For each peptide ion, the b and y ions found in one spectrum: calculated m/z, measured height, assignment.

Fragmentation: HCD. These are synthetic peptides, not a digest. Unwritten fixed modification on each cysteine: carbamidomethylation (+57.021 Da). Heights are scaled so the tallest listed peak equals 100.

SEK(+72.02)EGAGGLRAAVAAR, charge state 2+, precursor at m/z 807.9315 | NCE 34
175.119 / 100% (y1)
217.082 / 23% (b2)
417.198 / 69% (b3)
603.262 / 32% (b5)
674.299 / 24% (b6)
731.321 / 97% (b7)
788.342 / 31% (b8)
901.426 / 70% (b9)
1128.564 / 42% (b11)

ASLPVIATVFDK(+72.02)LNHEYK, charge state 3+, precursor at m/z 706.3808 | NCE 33
147.113 / 33% (y1)
159.076 / 19% (b2)
272.160 / 12% (b3)
310.176 / 32% (y2)
369.213 / 11% (b4)
439.219 / 14% (y3)
502.264 / 6% (y7++)
559.777 / 5% (y8++)
576.278 / 27% (y4)
581.366 / 11% (b6)
633.312 / 25% (y9++)
682.846 / 12% (y10++)
690.321 / 40% (y5)
733.370 / 26% (y11++)
768.888 / 38% (y12++)
803.405 / 30% (y6)
825.430 / 59% (y13++)
874.965 / 11% (y14++)
923.491 / 32% (y15++)
1003.521 / 35% (y7)
1118.548 / 48% (y8)
1265.616 / 100% (y9)
1364.684 / 26% (y10)
1465.732 / 41% (y11)
1536.769 / 32% (y12)
1649.853 / 17% (y13)

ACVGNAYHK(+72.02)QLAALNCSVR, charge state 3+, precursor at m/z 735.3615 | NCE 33
175.119 / 100% (y1)
274.187 / 23% (y2)
361.219 / 26% (y3)
388.165 / 29% (b4)
657.817 / 16% (b11++)
890.451 / 23% (y8)
937.471 / 34% (y16++)

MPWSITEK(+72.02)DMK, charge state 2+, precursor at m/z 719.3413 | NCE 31
147.113 / 100% (y1)
229.101 / 44% (b2)
278.153 / 34% (y2)
393.180 / 20% (y3)
412.197 / 1% (y6++)
415.180 / 29% (b3)
468.739 / 1% (y7++)
502.212 / 14% (b4)
512.255 / 21% (y8++)
523.255 / 6% (b8++)
593.296 / 14% (y4)
653.821 / 19% (y10++)
716.344 / 9% (b6)
722.339 / 20% (y5)
823.387 / 65% (y6)
936.471 / 30% (y7)
1023.503 / 96% (y8)
1045.502 / 3% (b8)
1209.582 / 41% (y9)
1306.635 / 18% (y10)

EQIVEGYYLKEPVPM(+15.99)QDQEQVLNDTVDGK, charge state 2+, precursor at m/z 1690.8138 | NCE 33
204.134 / 16% (y2)
258.108 / 47% (b2)
319.161 / 12% (y3)
748.347 / 100% (y7)
861.431 / 60% (y8)
960.500 / 17% (y9)
1645.847 / 50% (b14)

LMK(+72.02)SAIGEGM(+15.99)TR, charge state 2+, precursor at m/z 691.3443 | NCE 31
175.119 / 13% (y1)
245.132 / 16% (b2)
276.167 / 4% (y2)
390.189 / 1% (y7++)
423.202 / 2% (y3)
445.248 / 44% (b3)
480.223 / 21% (y4)
480.247 / 1% (b9++)
532.280 / 6% (b4)
569.282 / 11% (y10++)
609.266 / 7% (y5)
634.802 / 3% (y11++)
666.288 / 100% (y6)
773.423 / 1% (b7)
779.372 / 40% (y7)
850.409 / 29% (y8)
937.441 / 69% (y9)
959.487 / 1% (b9)
1137.557 / 21% (y10)
1268.597 / 1% (y11)

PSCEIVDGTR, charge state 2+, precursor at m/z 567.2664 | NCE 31
175.119 / 100% (y1)
185.092 / 43% (b2)
276.167 / 16% (y2)
333.188 / 54% (y3)
345.123 / 15% (b3)
395.209 / 1% (y7++)
448.215 / 24% (y4)
474.165 / 25% (b4)
475.224 / 11% (y8++)
518.740 / 3% (y9++)
547.283 / 42% (y5)
587.249 / 7% (b5)
660.367 / 36% (y6)
686.318 / 3% (b6)
789.410 / 23% (y7)
801.345 / 2% (b7)
949.441 / 21% (y8)
1036.473 / 25% (y9)

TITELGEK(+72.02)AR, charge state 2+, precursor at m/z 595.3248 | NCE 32
175.119 / 19% (y1)
215.139 / 54% (b2)
246.156 / 3% (y2)
316.187 / 10% (b3)
316.672 / 1% (y5++)
373.214 / 5% (y6++)
437.735 / 2% (y7++)
445.229 / 9% (b4)
446.272 / 8% (y3)
488.259 / 4% (y8++)
575.315 / 12% (y4)
632.336 / 85% (y5)
745.420 / 67% (y6)
874.463 / 32% (y7)
944.494 / 1% (b8)
975.511 / 100% (y8)
1088.595 / 1% (y9)

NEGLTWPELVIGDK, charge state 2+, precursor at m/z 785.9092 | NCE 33
147.113 / 9% (y1)
244.093 / 77% (b2)
262.140 / 5% (y2)
301.114 / 56% (b3)
319.161 / 16% (y3)
414.198 / 6% (b4)
432.245 / 33% (y4)
515.246 / 5% (b5)
528.790 / 1% (y9++)
531.314 / 14% (y5)
644.398 / 13% (y6)
701.325 / 1% (b6)
773.440 / 3% (y7)
870.493 / 100% (y8)
1056.572 / 27% (y9)
1157.620 / 29% (y10)
1270.704 / 4% (y11)
1327.726 / 10% (y12)